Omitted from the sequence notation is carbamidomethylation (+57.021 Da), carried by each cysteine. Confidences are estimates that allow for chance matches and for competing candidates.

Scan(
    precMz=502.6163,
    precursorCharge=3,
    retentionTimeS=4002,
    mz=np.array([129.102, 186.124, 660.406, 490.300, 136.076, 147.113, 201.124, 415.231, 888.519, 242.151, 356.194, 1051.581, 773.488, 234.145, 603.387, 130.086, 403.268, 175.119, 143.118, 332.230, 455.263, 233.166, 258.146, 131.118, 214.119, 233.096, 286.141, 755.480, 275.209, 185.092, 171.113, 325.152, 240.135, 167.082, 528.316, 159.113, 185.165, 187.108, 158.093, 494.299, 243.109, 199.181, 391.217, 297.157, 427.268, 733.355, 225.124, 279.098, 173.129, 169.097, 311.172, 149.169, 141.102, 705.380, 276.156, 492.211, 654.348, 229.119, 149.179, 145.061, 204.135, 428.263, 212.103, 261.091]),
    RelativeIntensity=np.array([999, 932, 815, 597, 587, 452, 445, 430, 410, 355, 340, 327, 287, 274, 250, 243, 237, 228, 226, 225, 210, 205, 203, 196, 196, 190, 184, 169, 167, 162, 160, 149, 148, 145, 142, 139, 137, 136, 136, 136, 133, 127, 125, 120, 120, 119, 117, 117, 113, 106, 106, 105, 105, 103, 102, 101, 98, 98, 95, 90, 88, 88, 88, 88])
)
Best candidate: IQNVYDIGLSAGKK (confident, 99%)
Mods: none
Mass error: +1.4 ppm
Explained intensity: 69%
Cleavages seen: 12 of 13
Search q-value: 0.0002
Source protein: Phospholipase, patatin family (HMPREF0397_1541, D5REA6)
Protein positions: 257-270
Species: Fusobacterium nucleatum
Precursor neutral mass: 1504.827 Da
Order taken from the database: I1-Q2
Assignments:
129.102 y1-H2O
186.124 internal GK
660.406 y7
490.300 y5
136.076 imm Y
147.113 y1
201.124 internal LS
888.519 y9
242.151 b2
356.194 b3
1051.581 y10
773.488 y8
603.387 y6
130.086 y1-NH3
403.268 y4
143.118 internal IG-CO
332.230 y3
455.263 b4
258.146 internal GLS
214.119 internal NV
286.141 internal DIG
755.480 y8-H2O
275.209 y2
171.113 internal IG
240.135 internal GLS-H2O
243.109 internal QN
427.268 a4
733.355 b6
225.124 b2-NH3
279.098 internal YD
173.129 internal LS-CO
492.211 internal NVYD
229.119 internal DI

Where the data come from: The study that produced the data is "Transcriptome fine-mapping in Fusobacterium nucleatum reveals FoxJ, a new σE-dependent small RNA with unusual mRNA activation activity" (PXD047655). Sample organism: Fusobacterium nucleatum subsp. nucleatum ATCC 23726. Recorded for this sample: strain: ATCC 23726; material: cells; genome: NZ_CP028109.1. Protein cleavage by trypsin. Fragmentation by HCD; spectra measured on Orbitrap Fusion.